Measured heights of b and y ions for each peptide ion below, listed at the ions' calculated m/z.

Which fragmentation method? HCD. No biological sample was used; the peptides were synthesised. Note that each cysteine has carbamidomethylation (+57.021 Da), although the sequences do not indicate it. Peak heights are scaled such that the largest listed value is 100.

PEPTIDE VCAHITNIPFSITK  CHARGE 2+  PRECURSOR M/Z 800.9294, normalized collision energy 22
147.1128 17 y1+
248.1605 28 y2+
468.2024 34 b4+
581.2864 80 b5+
620.8108 11 b11++
635.8613 60 y11++
671.3799 58 y12++
682.3341 13 b6+
692.3978 55 y6+
751.3952 25 y13++
796.3770 15 b7+
805.4818 13 y7+
909.4611 71 b8+
919.5247 17 y8+
1020.5724 100 y9+
1133.6565 36 y10+
1153.5823 14 b10+
1270.7155 12 y11+

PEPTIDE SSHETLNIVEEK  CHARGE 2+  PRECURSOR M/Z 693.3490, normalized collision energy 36
147.1128 100 y1+
276.1554 52 y2+
312.1302 13 b3+
405.1980 44 y3+
441.1729 13 b4+
504.2664 15 y4+
542.2205 16 b5+
617.3505 15 y5+
769.3475 57 b7+
882.4316 20 b8+
945.5251 16 y8+
1074.5677 21 y9+

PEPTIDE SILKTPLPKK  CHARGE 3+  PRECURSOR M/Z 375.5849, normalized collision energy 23
147.1128 25 y1+
186.6339 11 y3++
201.1234 38 b2+
272.1787 4 b5++
275.2078 9 y2+
291.7023 8 y5++
320.7050 17 b6++
372.2605 100 y3+
377.2471 33 b7++
462.8157 13 y8++
485.3446 7 y4+
543.3501 15 b5+
582.3973 17 y5+
640.4028 12 b6+
683.4450 16 y6+

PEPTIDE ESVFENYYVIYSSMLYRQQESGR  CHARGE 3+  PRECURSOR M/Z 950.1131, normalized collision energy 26
217.0819 10 b2+
316.1503 13 b3+
319.1725 2 y3+
463.2187 5 b4+
568.7940 1 y9++
576.2736 2 y5+
592.2613 3 b5+
677.8303 2 y11++
721.3463 9 y12++
802.8779 28 y13++
859.4200 40 y14++
860.4333 14 y7+
869.3676 2 b7+
908.9542 46 y15++
990.4858 74 y16++
1072.0175 41 y17++
1073.0035 30 b17++
1129.0389 80 y18++
1193.5603 71 y19++
1267.0945 76 y20++
1267.6212 100 y10+
1316.6287 10 y21++
1360.1447 2 y22++

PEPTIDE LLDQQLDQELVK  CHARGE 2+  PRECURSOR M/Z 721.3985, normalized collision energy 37
147.1128 75 y1+
227.1754 100 b2+
246.1812 58 y2+
342.2024 48 b3+
359.2653 43 y3+
366.2003 1 y6++
422.7424 1 y7++
470.2609 15 b4+
486.7717 1 y8++
488.3079 35 y4+
608.3144 1 y10++
616.3665 45 y5+
711.4036 1 b6+
731.3934 61 y6+
826.4305 6 b7+
844.4775 50 y7+
972.5360 20 y8+
1100.5946 6 y9+
1215.6216 27 y10+
1328.7056 3 y11+

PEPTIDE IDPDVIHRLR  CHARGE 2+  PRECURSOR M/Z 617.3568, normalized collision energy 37
175.1190 9 y1+
229.1183 2 b2+
288.2030 3 y2+
347.7272 2 y5++
397.2614 35 y6++
441.1980 1 b4+
444.3041 1 y3+
454.7749 3 y7++
503.3012 100 y8++
540.2664 1 b5+
560.8147 2 y9++
581.3630 3 y4+
694.4471 2 y5+
793.5155 1 y6+
908.5425 2 y7+
946.5105 1 b8+
1005.5952 2 y8+